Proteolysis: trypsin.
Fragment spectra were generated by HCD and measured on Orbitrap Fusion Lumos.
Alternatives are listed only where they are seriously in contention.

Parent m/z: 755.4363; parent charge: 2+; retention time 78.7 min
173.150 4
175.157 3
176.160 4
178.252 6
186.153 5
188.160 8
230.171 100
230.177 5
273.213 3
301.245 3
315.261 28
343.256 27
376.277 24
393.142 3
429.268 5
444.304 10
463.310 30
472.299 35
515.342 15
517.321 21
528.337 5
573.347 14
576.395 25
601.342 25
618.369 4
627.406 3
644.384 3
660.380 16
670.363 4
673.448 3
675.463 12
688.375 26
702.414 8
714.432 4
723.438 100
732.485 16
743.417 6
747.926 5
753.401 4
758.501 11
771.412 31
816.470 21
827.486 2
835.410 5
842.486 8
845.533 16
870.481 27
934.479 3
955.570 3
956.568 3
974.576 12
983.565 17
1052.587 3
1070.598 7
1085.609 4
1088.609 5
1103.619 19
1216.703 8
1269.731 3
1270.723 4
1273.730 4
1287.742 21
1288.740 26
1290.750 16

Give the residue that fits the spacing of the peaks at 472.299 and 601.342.
Gap: 129.043 | Match: glutamate (E) | Residue mass: 129.043

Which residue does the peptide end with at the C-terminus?
K = lysine.

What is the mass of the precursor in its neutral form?
Applying (m/z − 1.00728) × 2 yields 1508.858 Da.

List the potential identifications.
- (tmt)-IEESM(ox)VLSK(tmt) [confident, 99%]

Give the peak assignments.
| m/z | ion |
|---|---|
| 376.277 | y1 +K(tmt) |
| 463.310 | y2 +S |
| 576.395 | y3 +L |
| 675.463 | y4 +V |
| 343.256 | b1 +(tmt)-I |
| 472.299 | b2 +E |
| 601.342 | b3 +E |
| 688.375 | b4 +S |
| 835.410 | b5 +M(ox) |
| 934.479 | b6 +V |
| 758.501 | y5-CH4SO |
| 845.533 | y6-CH4SO |
| 974.576 | y7-CH4SO |
| 1103.619 | y8-CH4SO |
| 670.363 | b4-H2O |
| 771.412 | b5-CH4SO |
| 870.481 | b6-CH4SO |
| 983.565 | b7-CH4SO |
| 1070.598 | b8-CH4SO |
| 315.261 | a1 |
| 444.304 | a2 |
| 573.347 | a3 |
| 660.380 | a4 |
| 723.438 | parent-CH4SO 2+ |
| 230.171 | intact tag |

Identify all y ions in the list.
y1, y2, y3 and y4.

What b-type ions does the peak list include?
b1, b2, b3, b4, b5 and b6.

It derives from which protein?
Fatty acid biosynthesis transcriptional regulator (Dhaf_3822, B8FRS8), residues 93 to 101.

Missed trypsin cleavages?
No site was missed.